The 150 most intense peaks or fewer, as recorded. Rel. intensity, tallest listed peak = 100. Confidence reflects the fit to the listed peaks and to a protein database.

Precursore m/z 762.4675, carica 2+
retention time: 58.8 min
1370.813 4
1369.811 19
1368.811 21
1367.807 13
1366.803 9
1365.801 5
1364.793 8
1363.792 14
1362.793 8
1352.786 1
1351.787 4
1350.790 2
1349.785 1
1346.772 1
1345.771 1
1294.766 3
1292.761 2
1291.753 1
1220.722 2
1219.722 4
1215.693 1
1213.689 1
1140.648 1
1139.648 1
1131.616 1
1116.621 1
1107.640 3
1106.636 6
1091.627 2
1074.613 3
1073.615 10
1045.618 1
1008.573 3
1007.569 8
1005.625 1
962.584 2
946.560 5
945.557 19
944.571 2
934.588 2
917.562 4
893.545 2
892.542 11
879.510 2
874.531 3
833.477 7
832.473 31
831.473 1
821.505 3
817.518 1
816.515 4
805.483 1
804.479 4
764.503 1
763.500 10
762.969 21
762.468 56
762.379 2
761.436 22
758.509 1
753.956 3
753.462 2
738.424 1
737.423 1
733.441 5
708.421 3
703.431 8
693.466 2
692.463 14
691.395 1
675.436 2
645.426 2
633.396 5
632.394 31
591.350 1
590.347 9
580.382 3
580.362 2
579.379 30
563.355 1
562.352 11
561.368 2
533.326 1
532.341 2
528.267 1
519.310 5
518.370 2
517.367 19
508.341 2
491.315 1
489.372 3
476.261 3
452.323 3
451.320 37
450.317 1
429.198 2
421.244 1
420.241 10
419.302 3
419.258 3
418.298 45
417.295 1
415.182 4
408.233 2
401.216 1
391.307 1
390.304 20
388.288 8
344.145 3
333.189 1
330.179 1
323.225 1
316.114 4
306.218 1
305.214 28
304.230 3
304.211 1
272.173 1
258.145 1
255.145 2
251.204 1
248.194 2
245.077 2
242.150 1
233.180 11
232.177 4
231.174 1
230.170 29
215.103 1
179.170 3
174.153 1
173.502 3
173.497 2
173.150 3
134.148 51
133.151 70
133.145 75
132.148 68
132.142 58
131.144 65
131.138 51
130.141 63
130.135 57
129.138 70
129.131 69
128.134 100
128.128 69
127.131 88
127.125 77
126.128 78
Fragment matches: y1 +K[TMTpro] (451.32) | y2 +E (580.36) | y3 +Q (708.42) | y4 +L (821.51) | y5 +I (934.59) | y6 +A (1005.63) | b1 +[TMTpro]-D (420.24) | b2 +V (519.31) | b3 +A (590.35) | b4 +I (703.43) | b5 +L (816.52) | b6 +Q (944.57) | b7 +E (1073.62) | y3-NH3 (691.40) | y4-NH3 (804.48) | y5-NH3 (917.56) | a2 (491.32) | a3 (562.35) | a4 (675.44) | a7 (1045.62) | parent-H2O^2+ (753.46) | parent-NH3^2+ (753.96) | parent^2+ (762.47) | intact tag (305.21) | reporter ion (126.13) | reporter ion (127.13) | reporter ion (127.13) | reporter ion (128.13) | reporter ion (128.13) | reporter ion (129.13) | reporter ion (129.14) | reporter ion (130.14) | reporter ion (130.14) | reporter ion (131.14) | reporter ion (131.14) | reporter ion (132.14) | reporter ion (132.15) | reporter ion (133.15) | reporter ion (133.15) | reporter ion (134.15) | intact tag M+1 (306.22) | b1 M+1 (421.24) | y1 M+1 (452.32) | a3 M+1 (563.36) | b3 M+1 (591.35) | parent^2+ M+1 (762.97) | y4-NH3 M+1 (805.48) | b5 M+1 (817.52) | b7 M+1 (1074.61)
Top candidate: [TMTpro]-DVAILQEK[TMTpro]
ID confidence: 99%
PTMs: a TMTpro tag on the N-terminus and a TMTpro tag on K8; Calculated monoisotopic mass: 1522.9216 Da; Backbone bonds with an ion: 7 of 7; Protein match: Trophinin (AABR07037520.1, M0R5Z6); Residues: 423-430; Precursor neutral mass: 1522.920 Da; Stretches of unproven order: none

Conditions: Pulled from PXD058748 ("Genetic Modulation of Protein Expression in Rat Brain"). Sample source (organism): Rattus norvegicus. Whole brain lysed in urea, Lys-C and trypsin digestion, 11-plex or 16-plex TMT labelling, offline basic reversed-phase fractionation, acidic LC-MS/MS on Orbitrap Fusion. Experimental condition: material: whole brain. Digestion of the proteins employed trypsin. The measurements used Orbitrap Fusion as the mass spectrometer and HCD for fragmentation.